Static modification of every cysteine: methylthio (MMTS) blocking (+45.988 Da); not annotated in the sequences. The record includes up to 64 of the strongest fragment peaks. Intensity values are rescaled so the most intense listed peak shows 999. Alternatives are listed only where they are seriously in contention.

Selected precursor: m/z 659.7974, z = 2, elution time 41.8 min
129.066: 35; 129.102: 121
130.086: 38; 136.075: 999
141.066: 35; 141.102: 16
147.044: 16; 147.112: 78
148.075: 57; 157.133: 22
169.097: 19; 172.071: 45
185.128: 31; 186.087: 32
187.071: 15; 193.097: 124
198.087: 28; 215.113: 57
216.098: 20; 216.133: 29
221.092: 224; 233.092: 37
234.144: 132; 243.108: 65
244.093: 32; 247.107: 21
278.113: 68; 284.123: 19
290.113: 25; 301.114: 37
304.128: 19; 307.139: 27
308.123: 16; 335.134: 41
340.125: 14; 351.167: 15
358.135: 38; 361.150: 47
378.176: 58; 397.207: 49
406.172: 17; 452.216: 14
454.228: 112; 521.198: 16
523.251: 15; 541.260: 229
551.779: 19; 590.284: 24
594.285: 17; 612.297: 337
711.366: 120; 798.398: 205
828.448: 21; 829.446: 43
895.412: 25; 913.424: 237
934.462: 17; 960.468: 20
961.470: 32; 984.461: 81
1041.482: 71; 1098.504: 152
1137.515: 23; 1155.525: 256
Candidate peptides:
* YGGGAN[+0.9840]SVASGYSK (0.99)
PTMs: deamidation on N6
Theoretical neutral mass: 1317.5837 Da
Mass error: -2.6 ppm
Share of listed intensity explained: 87%
Bonds covered: 13 of 13
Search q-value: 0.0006
Peaks accounted for:
147.112 y1
234.144 y2
397.207 y3
454.228 y4
541.260 y5
612.297 y6
711.366 y7
798.398 y8
913.424 y9
984.461 y10
1041.482 y11
1098.504 y12
1155.525 y13
221.092 b2
278.113 b3
335.134 b4
406.172 b5
521.198 b6
129.102 y1-H2O
130.086 y1-NH3
216.133 y2-H2O
523.251 y5-H2O
594.285 y6-H2O
895.412 y9-H2O
1137.515 y13-H2O
193.097 a2
307.139 a4
378.176 a5
129.066 internal-GA
172.071 internal-GGG
186.087 internal-GGA
187.071 internal-AN[+0.9840]
198.087 internal-ASG-H2O
216.098 internal-ASG
243.108 internal-GGGA
244.093 internal-GAN[+0.9840]
290.113 internal-SGY-H2O
301.114 internal-GGAN[+0.9840]
308.123 internal-SGY
136.075 immonium Y

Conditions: The origin of the sample is Marchantia polymorpha. The peptides come from proteins digested with trypsin. MS/MS on Orbitrap Exploris 480, fragmentation by HCD.